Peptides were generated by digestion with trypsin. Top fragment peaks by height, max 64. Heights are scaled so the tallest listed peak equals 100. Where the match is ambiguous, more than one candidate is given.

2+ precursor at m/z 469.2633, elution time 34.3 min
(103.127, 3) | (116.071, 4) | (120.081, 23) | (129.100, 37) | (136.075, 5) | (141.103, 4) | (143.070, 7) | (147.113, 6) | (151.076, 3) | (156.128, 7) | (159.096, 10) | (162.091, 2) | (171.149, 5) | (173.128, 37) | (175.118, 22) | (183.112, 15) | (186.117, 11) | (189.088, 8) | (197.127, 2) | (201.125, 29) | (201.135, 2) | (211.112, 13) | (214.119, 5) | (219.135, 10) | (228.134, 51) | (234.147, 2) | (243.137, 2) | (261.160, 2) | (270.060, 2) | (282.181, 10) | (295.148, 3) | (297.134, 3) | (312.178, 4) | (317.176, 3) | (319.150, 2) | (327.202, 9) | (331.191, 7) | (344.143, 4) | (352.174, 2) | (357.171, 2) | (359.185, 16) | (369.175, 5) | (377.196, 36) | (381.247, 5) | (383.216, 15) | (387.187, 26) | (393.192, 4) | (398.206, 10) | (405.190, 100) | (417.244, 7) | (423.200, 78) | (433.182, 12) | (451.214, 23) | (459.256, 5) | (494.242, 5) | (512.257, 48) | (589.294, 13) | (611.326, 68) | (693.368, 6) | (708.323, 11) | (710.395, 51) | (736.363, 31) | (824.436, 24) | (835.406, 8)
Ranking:
#1 LNVVEAHR (99%)
Modified residues: none
Chemical formula: C40H68N14O12
Mass error: -2.2 ppm
Intensity explained: 31%
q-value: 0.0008
Order taken from the database: none
Explained peaks: 175.118 = y1, 312.178 = y2, 383.216 = y3, 512.257 = y4, 611.326 = y5, 710.395 = y6, 824.436 = y7, 228.134 = b2, 327.202 = b3, 295.148 = y2-NH3, 494.242 = y4-H2O, 693.368 = y6-NH3